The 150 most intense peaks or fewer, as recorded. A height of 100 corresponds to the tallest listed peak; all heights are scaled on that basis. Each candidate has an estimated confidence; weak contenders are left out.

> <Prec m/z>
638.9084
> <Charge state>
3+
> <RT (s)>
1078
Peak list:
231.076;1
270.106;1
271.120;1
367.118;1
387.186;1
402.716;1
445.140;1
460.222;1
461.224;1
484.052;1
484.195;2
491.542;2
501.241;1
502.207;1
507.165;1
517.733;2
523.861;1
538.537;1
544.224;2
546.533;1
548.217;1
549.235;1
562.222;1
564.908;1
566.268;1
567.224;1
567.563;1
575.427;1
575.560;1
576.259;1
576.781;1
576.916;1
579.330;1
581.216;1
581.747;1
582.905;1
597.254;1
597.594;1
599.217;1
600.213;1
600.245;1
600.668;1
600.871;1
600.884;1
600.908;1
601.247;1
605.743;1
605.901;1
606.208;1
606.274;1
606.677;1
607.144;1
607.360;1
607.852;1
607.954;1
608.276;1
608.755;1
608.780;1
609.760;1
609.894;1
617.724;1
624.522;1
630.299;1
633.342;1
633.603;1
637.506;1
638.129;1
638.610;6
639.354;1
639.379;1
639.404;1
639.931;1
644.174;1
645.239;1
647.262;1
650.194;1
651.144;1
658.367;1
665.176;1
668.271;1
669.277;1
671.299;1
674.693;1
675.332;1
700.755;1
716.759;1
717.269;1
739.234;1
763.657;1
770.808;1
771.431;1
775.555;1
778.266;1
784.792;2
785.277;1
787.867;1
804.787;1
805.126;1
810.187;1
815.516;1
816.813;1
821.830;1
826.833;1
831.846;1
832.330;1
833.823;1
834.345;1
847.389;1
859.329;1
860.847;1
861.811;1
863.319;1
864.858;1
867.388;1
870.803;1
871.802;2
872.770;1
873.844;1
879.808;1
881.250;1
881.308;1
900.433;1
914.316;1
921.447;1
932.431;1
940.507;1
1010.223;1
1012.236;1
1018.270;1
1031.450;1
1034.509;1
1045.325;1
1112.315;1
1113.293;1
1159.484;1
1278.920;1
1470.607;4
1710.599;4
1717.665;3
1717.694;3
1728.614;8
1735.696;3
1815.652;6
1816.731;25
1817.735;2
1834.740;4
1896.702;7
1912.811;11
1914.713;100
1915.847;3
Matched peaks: y6 2+ at 402.716 | y7 2+ at 460.222 | y8 2+ at 517.733 | y12 2+ at 784.792 | y13 at 1728.614 | y14 at 1815.652 | b4 at 484.195 | b5 at 599.217 | b7 at 881.250 | b14 2+ at 870.803 | y10-H3PO4 2+ at 609.760 | y12-H3PO4 at 1470.607 | y13-H2O at 1710.599 | y14-H3PO4 at 1717.665 | y14-H3PO4 2+ at 859.329 | b5-H2O at 581.216 | b9-H3PO4 2+ at 507.165 | b13-NH3 2+ at 804.787 | b14-H3PO4 2+ at 821.830 | b14-H2O 2+ at 861.811 | prec at 1914.713
Proposed peptide: VSC[Carbamidomethyl]HDS[Phospho]DDDIMRNDR - 90%
Formula: C69H112N25O33PS2
Precursor error: +0.0 ppm
Share of listed intensity explained: 50%
Backbone bonds with an ion: 9 of 14

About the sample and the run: Sampled organism(s): Homo sapiens. Sample details: strain: HEK293T; material: cell lysate; extract: TiO2 phosphopeptide enrichment. The protein sample was treated with trypsin for digestion.